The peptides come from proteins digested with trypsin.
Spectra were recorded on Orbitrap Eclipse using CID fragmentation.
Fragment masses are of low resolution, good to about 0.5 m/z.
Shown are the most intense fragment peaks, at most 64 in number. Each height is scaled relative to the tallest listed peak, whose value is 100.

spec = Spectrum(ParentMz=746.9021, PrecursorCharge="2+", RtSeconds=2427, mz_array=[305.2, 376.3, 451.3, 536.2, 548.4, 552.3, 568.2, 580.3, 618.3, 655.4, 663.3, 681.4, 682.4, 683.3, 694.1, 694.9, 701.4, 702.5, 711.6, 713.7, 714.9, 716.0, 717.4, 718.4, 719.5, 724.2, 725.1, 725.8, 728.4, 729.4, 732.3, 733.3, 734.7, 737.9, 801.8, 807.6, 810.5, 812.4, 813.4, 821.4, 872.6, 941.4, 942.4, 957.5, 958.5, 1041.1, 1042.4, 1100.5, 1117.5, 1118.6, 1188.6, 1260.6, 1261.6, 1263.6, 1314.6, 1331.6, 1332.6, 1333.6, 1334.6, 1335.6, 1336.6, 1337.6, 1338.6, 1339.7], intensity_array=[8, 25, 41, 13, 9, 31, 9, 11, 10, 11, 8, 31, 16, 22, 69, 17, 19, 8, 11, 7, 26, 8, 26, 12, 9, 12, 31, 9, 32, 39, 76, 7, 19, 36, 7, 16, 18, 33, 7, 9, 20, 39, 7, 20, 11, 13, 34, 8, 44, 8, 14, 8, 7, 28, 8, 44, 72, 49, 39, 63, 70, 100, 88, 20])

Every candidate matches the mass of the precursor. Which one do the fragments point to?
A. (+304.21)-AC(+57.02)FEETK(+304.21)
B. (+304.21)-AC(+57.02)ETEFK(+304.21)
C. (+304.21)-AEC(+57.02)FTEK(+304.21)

Final answer: A, (+304.21)-AC(+57.02)FEETK(+304.21).

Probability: 99%
Ions assigned: 451.3 (y1 +K(+304.21)); 552.3 (y2 +T); 681.4 (y3 +E); 810.5 (y4 +E); 957.5 (y5 +F); 1117.5 (y6 +C(+57.02)); 376.3 (b1 +(+304.21)-A); 536.2 (b2 +C(+57.02)); 683.3 (b3 +F); 812.4 (b4 +E); 941.4 (b5 +E); 1042.4 (b6 +T); 663.3 (y3-H2O); 1100.5 (y6-NH3); 655.4 (a3); 737.9 (parent-H2O++); 682.4 (y3 isotope); 813.4 (b4 isotope); 942.4 (b5 isotope); 958.5 (y5 isotope); 1118.6 (y6 isotope)